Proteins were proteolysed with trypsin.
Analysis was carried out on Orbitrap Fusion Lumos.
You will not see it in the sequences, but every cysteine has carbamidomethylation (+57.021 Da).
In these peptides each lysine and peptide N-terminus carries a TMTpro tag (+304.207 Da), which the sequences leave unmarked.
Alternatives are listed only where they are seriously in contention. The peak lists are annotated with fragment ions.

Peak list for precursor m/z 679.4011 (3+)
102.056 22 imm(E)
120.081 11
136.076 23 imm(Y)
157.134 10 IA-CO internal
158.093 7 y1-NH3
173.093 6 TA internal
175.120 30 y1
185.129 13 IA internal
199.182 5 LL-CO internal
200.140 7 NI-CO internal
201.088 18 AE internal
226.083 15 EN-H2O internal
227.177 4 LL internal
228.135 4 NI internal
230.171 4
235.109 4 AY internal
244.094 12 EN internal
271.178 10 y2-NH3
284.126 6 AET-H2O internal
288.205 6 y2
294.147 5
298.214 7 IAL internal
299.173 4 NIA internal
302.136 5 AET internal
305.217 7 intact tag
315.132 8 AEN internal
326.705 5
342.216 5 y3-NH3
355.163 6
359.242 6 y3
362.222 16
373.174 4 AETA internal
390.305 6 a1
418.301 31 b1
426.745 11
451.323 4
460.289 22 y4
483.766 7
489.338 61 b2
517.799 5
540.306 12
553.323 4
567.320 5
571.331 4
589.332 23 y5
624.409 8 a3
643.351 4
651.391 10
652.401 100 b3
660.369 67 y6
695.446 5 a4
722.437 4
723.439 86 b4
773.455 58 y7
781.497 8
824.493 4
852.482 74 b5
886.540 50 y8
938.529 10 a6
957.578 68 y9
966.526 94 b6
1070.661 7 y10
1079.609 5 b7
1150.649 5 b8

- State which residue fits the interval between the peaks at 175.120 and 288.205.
  Taking the difference yields 113.085, in agreement with leucine or isoleucine (L/I), residue mass 113.084.

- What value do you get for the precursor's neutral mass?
  M = (m/z − 1.00728) × 3 = 2035.181 Da.

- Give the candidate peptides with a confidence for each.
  {"LAYAENIALLAETALR": "99%"}

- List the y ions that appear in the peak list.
  y1, y2, y3, y4, y5, y6, y7, y8, y9 and y10.